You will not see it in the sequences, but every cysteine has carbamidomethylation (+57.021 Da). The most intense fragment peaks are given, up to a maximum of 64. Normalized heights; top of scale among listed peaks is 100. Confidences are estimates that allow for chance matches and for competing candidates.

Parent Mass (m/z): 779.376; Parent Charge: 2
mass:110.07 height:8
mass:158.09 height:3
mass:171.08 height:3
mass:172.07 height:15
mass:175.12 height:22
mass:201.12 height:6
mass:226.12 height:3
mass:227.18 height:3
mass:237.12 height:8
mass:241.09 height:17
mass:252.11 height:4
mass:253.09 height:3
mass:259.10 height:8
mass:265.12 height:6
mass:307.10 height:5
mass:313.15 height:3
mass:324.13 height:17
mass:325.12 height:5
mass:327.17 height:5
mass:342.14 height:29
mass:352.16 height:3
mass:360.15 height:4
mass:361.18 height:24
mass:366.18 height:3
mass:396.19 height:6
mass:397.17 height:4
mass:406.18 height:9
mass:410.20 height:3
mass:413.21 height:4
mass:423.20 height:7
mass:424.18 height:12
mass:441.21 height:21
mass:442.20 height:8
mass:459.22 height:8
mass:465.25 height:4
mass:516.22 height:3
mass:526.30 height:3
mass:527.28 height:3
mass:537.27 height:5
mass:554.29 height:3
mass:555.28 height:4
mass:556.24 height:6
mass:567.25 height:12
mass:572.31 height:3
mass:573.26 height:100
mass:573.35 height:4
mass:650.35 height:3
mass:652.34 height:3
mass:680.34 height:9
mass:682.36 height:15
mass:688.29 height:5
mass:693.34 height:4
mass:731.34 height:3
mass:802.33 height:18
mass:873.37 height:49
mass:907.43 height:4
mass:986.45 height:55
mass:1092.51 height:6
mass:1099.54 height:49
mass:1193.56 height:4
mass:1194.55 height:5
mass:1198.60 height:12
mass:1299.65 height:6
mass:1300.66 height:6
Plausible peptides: {"NGSTVILANDPDADR": "strong, 90%"}
Mods: none | Explained intensity: 68% | Cleavages seen: 11 of 14 | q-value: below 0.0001 | Precursor neutral mass: 1556.737 Da | Order not fixed by the main ion series: N1-G2, P11-D12, A13-D14
Annotated peaks:
mass:110.07 height:8 ann:unassigned
mass:158.09 height:3 ann:y(1)-NH3
mass:171.08 height:3 ann:unassigned
mass:172.07 height:15 ann:b(2)
mass:175.12 height:22 ann:y(1)
mass:201.12 height:6 ann:internal TV
mass:226.12 height:3 ann:unassigned
mass:227.18 height:3 ann:internal IL
mass:237.12 height:8 ann:unassigned
mass:241.09 height:17 ann:b(3)-H2O
mass:252.11 height:4 ann:unassigned
mass:253.09 height:3 ann:unassigned
mass:259.10 height:8 ann:b(3)
mass:265.12 height:6 ann:unassigned
mass:307.10 height:5 ann:unassigned
mass:313.15 height:3 ann:unassigned
mass:324.13 height:17 ann:unassigned
mass:325.12 height:5 ann:unassigned
mass:327.17 height:5 ann:unassigned
mass:342.14 height:29 ann:b(4)-H2O
mass:352.16 height:3 ann:unassigned
mass:360.15 height:4 ann:b(4)
mass:361.18 height:24 ann:y(3)
mass:366.18 height:3 ann:unassigned
mass:396.19 height:6 ann:unassigned
mass:397.17 height:4 ann:unassigned
mass:406.18 height:9 ann:unassigned
mass:410.20 height:3 ann:unassigned
mass:413.21 height:4 ann:unassigned
mass:423.20 height:7 ann:unassigned
mass:424.18 height:12 ann:unassigned
mass:441.21 height:21 ann:b(5)-H2O
mass:442.20 height:8 ann:unassigned
mass:459.22 height:8 ann:b(5)
mass:465.25 height:4 ann:unassigned
mass:516.22 height:3 ann:unassigned
mass:526.30 height:3 ann:unassigned
mass:527.28 height:3 ann:unassigned
mass:537.27 height:5 ann:unassigned
mass:554.29 height:3 ann:b(6)-H2O
mass:555.28 height:4 ann:b(6)-NH3
mass:556.24 height:6 ann:y(5)-NH3
mass:567.25 height:12 ann:unassigned
mass:572.31 height:3 ann:b(6)
mass:573.26 height:100 ann:y(5)
mass:573.35 height:4 ann:unassigned
mass:650.35 height:3 ann:unassigned
mass:652.34 height:3 ann:unassigned
mass:680.34 height:9 ann:unassigned
mass:682.36 height:15 ann:unassigned
mass:688.29 height:5 ann:y(6)
mass:693.34 height:4 ann:unassigned
mass:731.34 height:3 ann:unassigned
mass:802.33 height:18 ann:y(7)
mass:873.37 height:49 ann:y(8)
mass:907.43 height:4 ann:unassigned
mass:986.45 height:55 ann:y(9)
mass:1092.51 height:6 ann:unassigned
mass:1099.54 height:49 ann:y(10)
mass:1193.56 height:4 ann:unassigned
mass:1194.55 height:5 ann:unassigned
mass:1198.60 height:12 ann:y(11)
mass:1299.65 height:6 ann:y(12)
mass:1300.66 height:6 ann:y(12) M+1

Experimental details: For digestion, trypsin was used. Note that fragmentation was by HCD.